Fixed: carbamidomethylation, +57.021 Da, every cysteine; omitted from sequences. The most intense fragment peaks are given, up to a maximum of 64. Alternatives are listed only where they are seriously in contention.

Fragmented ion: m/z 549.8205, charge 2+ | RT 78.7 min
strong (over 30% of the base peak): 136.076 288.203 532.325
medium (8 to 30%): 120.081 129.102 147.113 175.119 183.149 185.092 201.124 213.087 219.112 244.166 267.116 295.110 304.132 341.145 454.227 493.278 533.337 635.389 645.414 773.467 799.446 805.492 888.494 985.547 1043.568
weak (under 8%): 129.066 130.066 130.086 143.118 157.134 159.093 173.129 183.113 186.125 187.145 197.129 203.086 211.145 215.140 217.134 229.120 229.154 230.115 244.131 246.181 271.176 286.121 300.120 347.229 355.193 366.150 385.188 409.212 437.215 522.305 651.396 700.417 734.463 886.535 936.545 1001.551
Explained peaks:
* 175.119 = y1+ +R
* 532.325 = y4+ +PLF
* 645.414 = y5+ +I
* 773.467 = y6+ +Q
* 888.494 = y7+ +D
* 985.547 = y8+ +P
* 493.278 = y8++
* 211.145 = b2+ +IP
* 454.227 = b4+ +DQ
* 183.149 = a2+
* 341.145 = internal PDQ
* 120.081 = Imm-F
Best match: IPDQIPLFR (secure, 98%)
Precursor mass error: +2.8 ppm; Intensity explained: 29%; Backbone bonds with an ion: 6 of 8; Observed mass: 1097.626 Da

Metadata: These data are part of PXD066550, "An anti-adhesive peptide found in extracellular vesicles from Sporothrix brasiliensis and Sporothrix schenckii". The sample was taken from Sporothrix sp. Proteins were digested with trypsin. Fragmentation was carried out by HCD, with Orbitrap Exploris 480 as the instrument.